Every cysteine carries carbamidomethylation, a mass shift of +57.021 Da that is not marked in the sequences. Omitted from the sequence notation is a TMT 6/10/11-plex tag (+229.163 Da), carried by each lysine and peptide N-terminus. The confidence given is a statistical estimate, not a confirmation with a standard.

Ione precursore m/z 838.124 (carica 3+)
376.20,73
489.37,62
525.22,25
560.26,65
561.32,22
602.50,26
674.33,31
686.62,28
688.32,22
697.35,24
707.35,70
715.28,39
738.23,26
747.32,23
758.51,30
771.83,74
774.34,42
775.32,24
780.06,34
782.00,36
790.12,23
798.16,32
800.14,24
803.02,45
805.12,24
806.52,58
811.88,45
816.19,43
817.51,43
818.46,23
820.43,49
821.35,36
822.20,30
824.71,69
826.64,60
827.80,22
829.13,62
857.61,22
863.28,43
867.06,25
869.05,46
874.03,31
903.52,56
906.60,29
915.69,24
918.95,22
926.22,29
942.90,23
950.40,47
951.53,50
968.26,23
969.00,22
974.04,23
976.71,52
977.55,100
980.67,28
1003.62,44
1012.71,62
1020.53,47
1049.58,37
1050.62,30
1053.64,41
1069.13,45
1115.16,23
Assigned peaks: 376.20 is y1, 489.37 is y2, 525.22 is b7²⁺, 560.26 is y3, 561.32 is y3 iso1, 674.33 is b4, 697.35 is y10²⁺, 707.35 is y4, 747.32 is b11²⁺, 782.00 is y12²⁺, 903.52 is b14²⁺, 950.40 is b6, 976.71 is y15²⁺, 1012.71 is b16²⁺, 1020.53 is y7, 1049.58 is b7, 1050.62 is b7 iso1, 1069.13 is b17²⁺
Call: ESDIYIVANEEGQQFALK
Confidence: highly likely
PTMs: only the fixed ones
Theoretical neutral mass: 2511.3263 Da
Measured neutral mass: 2511.350 Da
Residues the ladder does not order: E1-D3, Y5-I6, N9-E11, G12-Q14

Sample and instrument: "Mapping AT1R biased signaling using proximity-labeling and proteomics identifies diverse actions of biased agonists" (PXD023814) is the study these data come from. In terms of species, the sample is from Homo sapiens. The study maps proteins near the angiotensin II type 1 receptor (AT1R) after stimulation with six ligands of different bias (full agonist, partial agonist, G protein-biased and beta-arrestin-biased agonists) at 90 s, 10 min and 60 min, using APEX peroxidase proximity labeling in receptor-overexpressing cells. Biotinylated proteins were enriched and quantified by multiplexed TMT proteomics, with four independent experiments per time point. Sample details: material: cells (streptavidin-enriched proximity-labeled proteins); genotype: doxycycline-inducible AT1R-APEX overexpression; extract: biotin-streptavidin enrichment; method: TMT multiplexed labeling, Orbitrap. Enzyme: trypsin. Dissociation method: CID. Expect fragment mass errors of up to 0.5 m/z.